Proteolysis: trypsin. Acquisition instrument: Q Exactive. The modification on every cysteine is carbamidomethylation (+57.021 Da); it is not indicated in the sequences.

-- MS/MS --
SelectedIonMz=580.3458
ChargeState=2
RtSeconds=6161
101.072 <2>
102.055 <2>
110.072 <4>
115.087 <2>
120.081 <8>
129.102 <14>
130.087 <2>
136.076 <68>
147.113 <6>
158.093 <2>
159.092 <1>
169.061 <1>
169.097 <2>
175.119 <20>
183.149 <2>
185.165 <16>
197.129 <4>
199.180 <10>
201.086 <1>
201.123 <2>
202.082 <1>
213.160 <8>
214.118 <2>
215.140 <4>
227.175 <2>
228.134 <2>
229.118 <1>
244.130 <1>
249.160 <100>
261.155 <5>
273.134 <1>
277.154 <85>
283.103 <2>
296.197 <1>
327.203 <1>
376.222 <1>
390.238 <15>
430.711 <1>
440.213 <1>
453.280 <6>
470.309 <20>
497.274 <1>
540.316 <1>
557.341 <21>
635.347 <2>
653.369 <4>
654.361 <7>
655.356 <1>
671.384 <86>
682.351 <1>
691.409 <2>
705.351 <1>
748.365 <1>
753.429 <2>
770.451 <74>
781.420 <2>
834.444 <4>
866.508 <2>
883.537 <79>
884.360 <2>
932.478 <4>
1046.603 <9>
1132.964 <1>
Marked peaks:
175.12	y1 +R
470.31	y4 +PVV
557.34	y5 +S
671.38	y6 +N
883.54	y8 +VI
1046.60	y9 +Y
277.15	b2 +LY
376.22	b3 +V
158.09	y1-NH3
453.28	y4-NH3
540.32	y5-NH3
653.37	y6-H2O
654.36	y6-NH3
866.51	y8-NH3
249.16	a2
185.17	internal-VI-CO
197.13	internal-PV
202.08	internal-NS
213.16	internal-VI
228.13	internal-IN
296.20	internal-PVV
327.20	internal-VIN
136.08	imm Y
Leading candidate: LYVINSPVVR
Match confidence: secure, 99%
Other contenders: none
Modified residues: none
Matched intensity: 74%
Cleavages seen: 7 of 9
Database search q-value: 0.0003
Observed mass: 1158.677 Da
Order not shown by the fragments: P7-V9